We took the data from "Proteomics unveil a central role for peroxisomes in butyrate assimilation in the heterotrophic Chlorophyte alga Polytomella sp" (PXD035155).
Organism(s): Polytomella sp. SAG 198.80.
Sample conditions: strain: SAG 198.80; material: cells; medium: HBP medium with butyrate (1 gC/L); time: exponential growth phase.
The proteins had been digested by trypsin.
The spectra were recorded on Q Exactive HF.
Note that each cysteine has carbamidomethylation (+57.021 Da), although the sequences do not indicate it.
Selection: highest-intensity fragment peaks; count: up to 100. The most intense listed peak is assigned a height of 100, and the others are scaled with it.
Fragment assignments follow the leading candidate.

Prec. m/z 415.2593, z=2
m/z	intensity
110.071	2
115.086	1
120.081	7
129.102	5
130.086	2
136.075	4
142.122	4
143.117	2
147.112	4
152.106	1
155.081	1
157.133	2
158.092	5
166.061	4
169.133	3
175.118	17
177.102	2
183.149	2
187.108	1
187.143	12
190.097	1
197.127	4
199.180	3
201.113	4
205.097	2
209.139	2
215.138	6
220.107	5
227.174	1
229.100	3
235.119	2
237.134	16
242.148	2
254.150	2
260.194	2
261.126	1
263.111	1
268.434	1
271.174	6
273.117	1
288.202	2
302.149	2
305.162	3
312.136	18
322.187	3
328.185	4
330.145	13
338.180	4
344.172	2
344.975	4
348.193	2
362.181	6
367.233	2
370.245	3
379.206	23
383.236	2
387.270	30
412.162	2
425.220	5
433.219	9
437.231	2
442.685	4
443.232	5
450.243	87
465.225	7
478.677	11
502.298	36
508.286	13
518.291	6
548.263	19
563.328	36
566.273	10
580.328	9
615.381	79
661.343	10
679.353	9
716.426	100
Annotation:
175.118,y(1)
288.202,y(2)
387.270,y(3)
502.298,y(4)
615.381,y(5)
716.426,y(6)
215.138,b(2)
158.092,y(1)-NH3
271.174,y(2)-NH3
370.245,y(3)-NH3
197.127,b(2)-H2O
187.143,a(2)
328.185,int(LDV)
Top hit: ITLDVLR [0.99]
Mods: none; Calculated mass: 828.5069 Da; Bond coverage: 6 of 6; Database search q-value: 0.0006; Protein: Glycosyltransferase (PPAR00522_LOCUS19150, A0A7S0VI86); Location: 312-318; Neutral mass: 828.504 Da; Order taken from the database: none